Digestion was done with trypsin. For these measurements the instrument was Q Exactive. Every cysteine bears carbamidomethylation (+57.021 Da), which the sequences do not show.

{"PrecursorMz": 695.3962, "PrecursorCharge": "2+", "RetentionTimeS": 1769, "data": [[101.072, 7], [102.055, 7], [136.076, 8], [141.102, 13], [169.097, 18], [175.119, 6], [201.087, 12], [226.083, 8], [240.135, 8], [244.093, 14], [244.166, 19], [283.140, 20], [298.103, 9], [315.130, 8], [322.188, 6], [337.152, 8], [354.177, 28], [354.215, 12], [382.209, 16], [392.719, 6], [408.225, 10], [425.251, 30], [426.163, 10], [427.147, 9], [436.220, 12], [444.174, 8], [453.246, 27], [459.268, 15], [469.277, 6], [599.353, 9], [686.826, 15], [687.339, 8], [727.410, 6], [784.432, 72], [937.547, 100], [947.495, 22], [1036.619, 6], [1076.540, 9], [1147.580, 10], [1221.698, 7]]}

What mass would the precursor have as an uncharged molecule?
Subtract 1.00728 from the m/z and multiply the result by 2: 1388.778 Da.

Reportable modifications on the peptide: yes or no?
No, there is none to report.

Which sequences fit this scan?
APANVPIQGGLQPK
Estimated confidence: 0.99

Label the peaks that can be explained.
[(937.547, "y9"), (425.251, "a5"), (354.177, "b4"), (453.246, "b5"), (283.140, "int(PAN)"), (244.166, "y2"), (169.097, "b2"), (382.209, "int(PANV)"), (141.102, "a2"), (436.220, "b5-NH3"), (354.215, "y3-H2O"), (599.353, "y6"), (240.135, "b3"), (337.152, "b4-NH3"), (101.072, "Imm-Q"), (1221.698, "y12"), (727.410, "y7"), (1036.619, "y10"), (469.277, "y9(2+)")]
Likely interfering peptide: QDAEYPLDANVR, 2+, precursor 695.83. Ions: y1 175.119, b2 244.093, b3 315.130, b4 444.174, y4 459.268, y7 784.432, y8 947.495, y9 1076.540, y10 1147.580